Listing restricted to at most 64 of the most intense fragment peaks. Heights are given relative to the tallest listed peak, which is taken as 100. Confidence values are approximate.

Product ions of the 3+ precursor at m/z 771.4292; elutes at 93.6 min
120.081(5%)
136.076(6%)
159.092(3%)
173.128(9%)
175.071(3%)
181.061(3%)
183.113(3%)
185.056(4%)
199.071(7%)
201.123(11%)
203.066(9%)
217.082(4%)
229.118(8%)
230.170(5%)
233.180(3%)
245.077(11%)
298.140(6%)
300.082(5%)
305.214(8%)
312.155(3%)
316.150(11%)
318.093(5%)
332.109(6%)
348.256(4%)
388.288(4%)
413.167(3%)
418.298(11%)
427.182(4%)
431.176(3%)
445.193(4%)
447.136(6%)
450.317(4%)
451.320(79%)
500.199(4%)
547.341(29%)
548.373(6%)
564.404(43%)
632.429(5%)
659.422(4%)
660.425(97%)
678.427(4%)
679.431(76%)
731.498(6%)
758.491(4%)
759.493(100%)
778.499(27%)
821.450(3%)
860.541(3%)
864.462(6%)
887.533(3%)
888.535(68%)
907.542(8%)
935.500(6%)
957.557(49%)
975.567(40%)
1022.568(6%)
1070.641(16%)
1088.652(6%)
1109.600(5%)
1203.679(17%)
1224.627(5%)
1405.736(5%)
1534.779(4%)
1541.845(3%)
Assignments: y(1) = 451.320, y(2) = 564.404, y(3) = 679.431, y(4) = 778.499, y(5) = 907.542, y(6) = 1022.568, y(7) = 1109.600, y(8) = 1224.627, b(1) = 418.298, b(2) = 547.341, b(3) = 660.425, b(4) = 759.493, b(5) = 888.535, b(6) = 975.567, b(7) = 1088.652, b(8) = 1203.679, b(10) = 1405.736, b(11) = 1534.779, b(6)-H2O = 957.557, b(7)-H2O = 1070.641, a(3) = 632.429, a(4) = 731.498, a(5) = 860.541, int(SL-CO) = 173.128, int(DS-CO) = 175.071, int(SL-H2O) = 183.113, int(DS-H2O) = 185.056, int(ES-H2O) = 199.071, int(SL) = 201.123, int(DS) = 203.066, int(ES) = 217.082, int(VE) = 229.118, int(DE) = 245.077, int(VES-H2O) = 298.140, int(DSD-H2O) = 300.082, int(VES) = 316.150, int(DSD) = 318.093, int(SDE) = 332.109, int(LDSD) = 431.176, int(ESLD) = 445.193, int(DSDE) = 447.136, intact tag = 305.214
Candidate: [TMTpro]-LELVESLDSDEVDLK[TMTpro]
Certainty: 0.99
Other candidates: nothing close
Matched intensity: 90%
Cleavages seen: 14 of 14
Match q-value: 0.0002
Observed mass: 2311.266 Da

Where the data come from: The material is from Rattus norvegicus. Sample conditions: material: hippocampus; time: aged (70 weeks old at start); tmt mix: ethanol gavage and water gavage rats; fraction: 17. The proteins had been digested by trypsin. These spectra were measured on Q Exactive HF.